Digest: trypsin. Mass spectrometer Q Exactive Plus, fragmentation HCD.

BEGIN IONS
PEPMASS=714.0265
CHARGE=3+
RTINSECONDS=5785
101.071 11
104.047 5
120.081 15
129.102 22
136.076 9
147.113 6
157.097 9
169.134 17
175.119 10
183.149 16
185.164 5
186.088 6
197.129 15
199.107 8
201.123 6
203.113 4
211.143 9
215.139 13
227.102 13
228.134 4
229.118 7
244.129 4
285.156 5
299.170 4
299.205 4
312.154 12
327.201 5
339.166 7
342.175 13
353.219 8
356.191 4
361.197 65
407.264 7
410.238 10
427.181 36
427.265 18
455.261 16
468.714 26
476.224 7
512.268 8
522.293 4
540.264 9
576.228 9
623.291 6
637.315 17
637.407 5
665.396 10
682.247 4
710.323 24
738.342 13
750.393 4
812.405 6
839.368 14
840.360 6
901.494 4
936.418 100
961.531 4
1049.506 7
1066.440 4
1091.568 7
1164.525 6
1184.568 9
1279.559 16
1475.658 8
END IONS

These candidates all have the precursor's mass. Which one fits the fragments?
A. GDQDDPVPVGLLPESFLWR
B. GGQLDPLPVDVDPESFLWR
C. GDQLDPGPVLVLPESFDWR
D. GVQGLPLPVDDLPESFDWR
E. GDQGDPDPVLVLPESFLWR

The answer is GVQGLPLPVDDLPESFDWR, option D. Matched b and y ions stand at 2 for A, 5 for B, 11 for C, 19 for D and 2 for E.

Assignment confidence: 0.99
Annotation: 101.071 -> imm. Q, 120.081 -> imm. F, 129.102 -> a2, 157.097 -> b2, 169.134 -> int(PV-CO), 175.119 -> y1, 183.149 -> int(LP-CO), 186.088 -> int(QG), 197.129 -> int(PV), 199.107 -> int(PE-CO), 201.123 -> int(DL-CO), 211.143 -> int(LP), 227.102 -> int(PE), 228.134 -> int(VQ), 229.118 -> int(DL), 285.156 -> b3, 299.170 -> int(QGL), 312.154 -> y4(2+), 342.175 -> b4, 361.197 -> y2, 407.264 -> int(PLPV), 427.181 -> int(PVDD), 427.265 -> a5, 455.261 -> b5, 468.714 -> y7(2+), 476.224 -> y3, 522.293 -> int(PLPVD), 540.264 -> int(PVDDL), 576.228 -> int(PESFD), 623.291 -> y4, 637.315 -> int(PLPVDD), 665.396 -> b7, 710.323 -> y5, 738.342 -> y12(2+), 839.368 -> y6, 936.418 -> y7, 1049.506 -> y8, 1091.568 -> b11, 1164.525 -> y9, 1279.559 -> y10